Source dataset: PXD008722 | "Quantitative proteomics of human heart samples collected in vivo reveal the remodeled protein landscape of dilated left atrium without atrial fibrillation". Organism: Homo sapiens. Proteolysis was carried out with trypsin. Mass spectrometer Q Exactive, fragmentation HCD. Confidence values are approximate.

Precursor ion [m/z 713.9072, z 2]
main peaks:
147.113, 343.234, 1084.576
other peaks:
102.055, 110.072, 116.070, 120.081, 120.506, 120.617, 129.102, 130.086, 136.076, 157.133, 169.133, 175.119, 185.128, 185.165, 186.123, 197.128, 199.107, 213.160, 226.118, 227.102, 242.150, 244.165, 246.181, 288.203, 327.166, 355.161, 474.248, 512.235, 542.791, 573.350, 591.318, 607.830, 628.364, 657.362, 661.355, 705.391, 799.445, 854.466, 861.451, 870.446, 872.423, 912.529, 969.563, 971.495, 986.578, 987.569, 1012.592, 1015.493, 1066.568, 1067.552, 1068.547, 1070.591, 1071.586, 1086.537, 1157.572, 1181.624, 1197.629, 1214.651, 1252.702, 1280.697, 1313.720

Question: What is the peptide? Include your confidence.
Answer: IVGFRPELGDPVK
How sure: 99%

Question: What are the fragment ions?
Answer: b10 (1084.576), y3 (343.234), y1 (147.113), y1-H2O (129.102), y1-NH3 (130.086), a2 (185.165), b12 (1280.697), PV-CO internal (169.133), a12 (1252.702), PV internal (197.128), y11 (1214.651), y2 (246.181), immonium F (120.081), b5 (573.350), b2 (213.160), b7 (799.445), y8 (854.466), y12^2+ (657.362), b10^2+ (542.791), immonium E (102.055), PE internal (227.102), y6 (628.364), y11^2+ (607.830), y11-NH3 (1197.629), b8 (912.529), b11^2+ (591.318), b10-NH3 iso1 (1068.547), b11 (1181.624), b10-H2O (1066.568), PE-CO internal (199.107), PELGD internal (512.235), b10-NH3 (1067.552), prec-NH3^2+ (705.391), y12 (1313.720)

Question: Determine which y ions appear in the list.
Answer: y1, y2, y3, y6, y8, y11 and y12.

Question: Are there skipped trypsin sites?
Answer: Zero.